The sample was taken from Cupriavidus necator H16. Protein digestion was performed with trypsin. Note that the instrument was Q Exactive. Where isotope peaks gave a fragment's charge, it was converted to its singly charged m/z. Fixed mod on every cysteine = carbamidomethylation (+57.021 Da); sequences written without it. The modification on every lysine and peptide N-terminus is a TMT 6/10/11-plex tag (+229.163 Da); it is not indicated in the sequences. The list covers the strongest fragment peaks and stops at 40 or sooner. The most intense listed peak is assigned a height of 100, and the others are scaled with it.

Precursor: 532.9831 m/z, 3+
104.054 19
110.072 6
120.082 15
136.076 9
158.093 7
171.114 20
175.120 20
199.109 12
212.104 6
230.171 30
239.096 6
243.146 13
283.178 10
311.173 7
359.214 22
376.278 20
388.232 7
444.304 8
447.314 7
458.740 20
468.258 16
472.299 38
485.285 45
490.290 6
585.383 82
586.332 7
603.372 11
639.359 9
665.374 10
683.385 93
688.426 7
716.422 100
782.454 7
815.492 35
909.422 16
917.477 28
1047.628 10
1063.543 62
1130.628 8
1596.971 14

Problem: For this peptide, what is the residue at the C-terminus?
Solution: It is arginine (R).

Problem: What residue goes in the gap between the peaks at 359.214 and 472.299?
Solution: The spacing of 113.085 matches leucine or isoleucine (L/I), whose residue mass is 113.084.

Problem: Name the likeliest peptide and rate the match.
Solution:
  EIIMVVPTPGGVR | very high, 99%

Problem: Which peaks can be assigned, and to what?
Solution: 104.054 [immonium M], 158.093 [y1-NH3], 171.114 [internal PT-CO], 175.120 [y1], 199.109 [internal PT], 212.104 [internal PGG], 230.171 [whole tag], 243.146 [y5 2+], 311.173 [internal PGGV], 359.214 [b1], 388.232 [y4], 444.304 [a2], 468.258 [y5-NH3], 472.299 [b2], 485.285 [y5], 585.383 [b3], 586.332 [y6], 665.374 [y7-H2O], 683.385 [y7], 688.426 [a4], 716.422 [b4], 782.454 [y8], 815.492 [b5]

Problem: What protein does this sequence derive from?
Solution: Histidinol dehydrogenase (hisD, Q0K687), residues 170 to 182.